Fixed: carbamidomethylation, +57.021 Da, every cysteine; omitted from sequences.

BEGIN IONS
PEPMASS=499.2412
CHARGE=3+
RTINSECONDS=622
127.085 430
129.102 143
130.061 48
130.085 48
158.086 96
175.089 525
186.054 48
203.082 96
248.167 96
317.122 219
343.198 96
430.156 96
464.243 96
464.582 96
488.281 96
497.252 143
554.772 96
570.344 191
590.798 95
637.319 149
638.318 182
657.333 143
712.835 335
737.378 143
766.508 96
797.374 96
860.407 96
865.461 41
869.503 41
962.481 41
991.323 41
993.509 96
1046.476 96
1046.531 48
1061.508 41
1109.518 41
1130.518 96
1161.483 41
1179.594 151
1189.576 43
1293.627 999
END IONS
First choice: AMNADEKVPYETK 0.99
Chemical formula: C64H102N16O23S
Calculated monoisotopic mass: 1494.7024 Da
Error: -0.5 ppm
Intensity explained: 56%
Fragment annotation:
129.102	y1-H2O+
130.085	y1-NH3+
175.089	a2+
203.082	b2+
317.122	b3+
488.281	KVPY internal
497.252	y8++
554.772	y9++
637.319	y5+
638.318	y11-H2O++
712.835	y12++
993.509	y8+
1179.594	y10+
1293.627	y11+

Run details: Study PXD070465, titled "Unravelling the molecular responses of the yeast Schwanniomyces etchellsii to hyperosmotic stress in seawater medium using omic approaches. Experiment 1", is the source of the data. Sample details: organism: Schwanniomyces etchellsii; strain: CECT 11406; material: yeast cells. The peptides result from digestion with trypsin. Spectrometer: TripleTOF 6600+.